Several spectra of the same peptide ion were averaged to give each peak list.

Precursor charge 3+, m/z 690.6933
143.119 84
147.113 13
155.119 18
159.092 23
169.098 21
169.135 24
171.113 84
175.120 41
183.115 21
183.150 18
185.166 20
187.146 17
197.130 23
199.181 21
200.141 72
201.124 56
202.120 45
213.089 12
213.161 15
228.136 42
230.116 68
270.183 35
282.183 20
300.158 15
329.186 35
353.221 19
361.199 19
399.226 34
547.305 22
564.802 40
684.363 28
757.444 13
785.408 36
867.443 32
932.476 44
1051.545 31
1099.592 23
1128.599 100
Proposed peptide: AVVEVLDSEPVFTHSVWR - very high, 99%
Modified residues: none; Elemental formula: C95H144N24O28; Matched intensity: 52%; Protein: Replication restart protein PriA (priA, P17888); Organism: Escherichia coli; Order taken from the database: A1-V2, V5-E9, P10-V11, S15-V16
Matched peaks: 143.119 a2 | 159.092 immonium W | 169.135 internal PV-CO | 171.113 b2 | 175.120 y1 | 185.166 internal VL-CO | 197.130 internal PV | 213.161 internal VL | 270.183 b3 | 361.199 y2 | 399.226 b4 | 547.305 y4 | 564.802 y9^2 | 684.363 y5 | 785.408 y6 | 932.476 y7 | 1128.599 y9

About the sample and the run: The sample analysed here came from Escherichia coli. Spectra were acquired by HCD fragmentation.